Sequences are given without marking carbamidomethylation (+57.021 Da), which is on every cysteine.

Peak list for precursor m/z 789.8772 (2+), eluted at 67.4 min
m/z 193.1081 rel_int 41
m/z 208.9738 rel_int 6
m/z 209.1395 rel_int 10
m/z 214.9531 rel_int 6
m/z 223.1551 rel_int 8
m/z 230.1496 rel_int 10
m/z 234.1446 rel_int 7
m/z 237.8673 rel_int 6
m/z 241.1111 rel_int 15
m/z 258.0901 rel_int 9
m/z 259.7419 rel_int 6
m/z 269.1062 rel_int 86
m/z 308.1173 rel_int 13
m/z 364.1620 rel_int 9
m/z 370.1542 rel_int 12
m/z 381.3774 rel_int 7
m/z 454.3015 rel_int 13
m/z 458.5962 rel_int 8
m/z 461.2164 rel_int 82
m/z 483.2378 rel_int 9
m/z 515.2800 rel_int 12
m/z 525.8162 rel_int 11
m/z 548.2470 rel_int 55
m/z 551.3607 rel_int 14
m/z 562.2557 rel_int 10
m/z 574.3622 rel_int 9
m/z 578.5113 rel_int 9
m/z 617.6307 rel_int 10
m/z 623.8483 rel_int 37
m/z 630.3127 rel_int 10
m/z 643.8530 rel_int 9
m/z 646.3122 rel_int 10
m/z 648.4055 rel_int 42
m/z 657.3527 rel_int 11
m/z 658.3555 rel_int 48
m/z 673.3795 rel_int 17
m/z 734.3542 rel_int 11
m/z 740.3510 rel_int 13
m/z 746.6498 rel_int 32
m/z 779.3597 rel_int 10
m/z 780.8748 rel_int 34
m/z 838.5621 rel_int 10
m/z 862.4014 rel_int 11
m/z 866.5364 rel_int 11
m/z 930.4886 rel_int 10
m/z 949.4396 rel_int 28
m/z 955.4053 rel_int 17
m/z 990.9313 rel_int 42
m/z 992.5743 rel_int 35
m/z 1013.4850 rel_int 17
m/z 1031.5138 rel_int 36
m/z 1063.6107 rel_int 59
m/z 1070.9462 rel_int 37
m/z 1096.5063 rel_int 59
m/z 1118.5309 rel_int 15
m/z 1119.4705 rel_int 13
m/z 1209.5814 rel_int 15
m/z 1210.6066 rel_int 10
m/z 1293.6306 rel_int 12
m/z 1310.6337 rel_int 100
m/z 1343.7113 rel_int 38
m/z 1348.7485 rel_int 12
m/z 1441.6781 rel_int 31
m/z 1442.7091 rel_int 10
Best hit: HMTIFSQSVSPCGK, 99%
Chemical formula: C67H107N19O21S2 | Neutral mass: 1577.740 Da
Assignments: 241.1111 a2, 258.0901 internal PC, 269.1062 b2, 364.1620 y3, 370.1542 b3, 461.2164 y4, 483.2378 b4, 548.2470 y5, 630.3127 b5, 734.3542 y7, 780.8748 precursor-H2O 2+, 862.4014 y8, 949.4396 y9, 1013.4850 b9-H2O, 1031.5138 b9, 1096.5063 y10, 1118.5309 b10, 1209.5814 y11, 1293.6306 y12-NH3, 1310.6337 y12, 1441.6781 y13

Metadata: Organism of origin: Homo sapiens. Conditions of this sample: run type: fraction series; material: cell lysate tryptic digest; method: 2D SCX-RP UHPLC-MS/MS, long gradients; fraction: SCX 100 mM salt step. Fragmentation: HCD.